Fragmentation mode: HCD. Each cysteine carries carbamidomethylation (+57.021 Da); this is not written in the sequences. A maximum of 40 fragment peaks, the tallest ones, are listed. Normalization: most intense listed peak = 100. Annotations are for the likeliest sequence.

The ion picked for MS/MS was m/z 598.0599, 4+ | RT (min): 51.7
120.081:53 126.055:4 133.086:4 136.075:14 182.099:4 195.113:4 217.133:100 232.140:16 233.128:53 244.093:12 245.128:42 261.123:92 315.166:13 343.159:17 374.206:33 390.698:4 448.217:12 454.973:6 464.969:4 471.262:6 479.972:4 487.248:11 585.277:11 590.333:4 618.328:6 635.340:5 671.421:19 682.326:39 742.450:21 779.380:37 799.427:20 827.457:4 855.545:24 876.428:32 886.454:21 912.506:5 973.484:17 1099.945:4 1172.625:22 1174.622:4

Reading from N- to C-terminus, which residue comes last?
Arginine, R.

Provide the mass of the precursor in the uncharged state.
The expression (m/z − 1.00728) × 4 evaluates to 2388.210 Da.

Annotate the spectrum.
120.08 (imm F); 136.08 (imm Y); 195.11 (PP internal); 217.13 (a2); 232.14 (y2); 233.13 (PY-CO internal); 245.13 (b2); 261.12 (PY internal); 374.21 (PYL internal); 448.22 (y4); 471.26 (PPYL internal); 487.25 (y9++); 585.28 (y5); 590.33 (a5); 618.33 (b5); 635.34 (b11++); 682.33 (y6); 779.38 (y7); 876.43 (y8); 886.45 (y16++); 973.48 (y9)

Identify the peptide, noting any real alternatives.
FPPYLPPRPGFFPPPPHSEGR 99%

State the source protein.
Melanoma inhibitory activity protein 2 (MIA2, Q96PC5), residues 1367 to 1387.

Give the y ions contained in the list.
y2, y4, y5, y6, y7, y8, y9 and y16.

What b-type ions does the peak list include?
b2, b5 and b11.

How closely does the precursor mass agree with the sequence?
A theoretical m/z of 598.0615 puts the error at -2.6 ppm.